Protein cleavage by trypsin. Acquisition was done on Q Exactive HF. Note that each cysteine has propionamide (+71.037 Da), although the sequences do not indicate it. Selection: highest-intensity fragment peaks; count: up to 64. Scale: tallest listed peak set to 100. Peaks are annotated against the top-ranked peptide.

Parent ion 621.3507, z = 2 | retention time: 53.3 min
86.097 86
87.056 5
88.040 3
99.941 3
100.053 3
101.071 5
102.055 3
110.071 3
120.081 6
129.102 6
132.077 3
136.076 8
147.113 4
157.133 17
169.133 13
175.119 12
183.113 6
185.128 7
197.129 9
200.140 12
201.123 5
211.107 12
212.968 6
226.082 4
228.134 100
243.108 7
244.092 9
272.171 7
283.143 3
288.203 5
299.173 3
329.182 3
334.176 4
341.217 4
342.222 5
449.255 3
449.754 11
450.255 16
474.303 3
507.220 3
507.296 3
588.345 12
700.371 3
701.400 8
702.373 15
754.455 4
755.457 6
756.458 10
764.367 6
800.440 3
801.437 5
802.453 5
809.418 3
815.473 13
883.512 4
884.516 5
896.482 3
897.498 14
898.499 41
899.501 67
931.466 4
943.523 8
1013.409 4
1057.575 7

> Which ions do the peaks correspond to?
175.119: y(1)+; 288.203: y(2)+; 474.303: y(4)+; 588.345: y(5)+; 815.473: y(7)+; 943.523: y(8)+; 1057.575: y(9)+; 185.128: b(2)+; 299.173: b(3)+; 157.133: a(2)+; 86.097: immonium L/I; 87.056: immonium N; 101.071: immonium Q

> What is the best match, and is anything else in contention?
1) AINQNLNSVLR [0.99]

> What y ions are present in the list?
y1, y2, y4, y5, y7, y8 and y9.

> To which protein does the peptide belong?
Kinase D-interacting substrate of 220 kDa (KIDINS220, A0A3Q1M127), residues 814 to 824.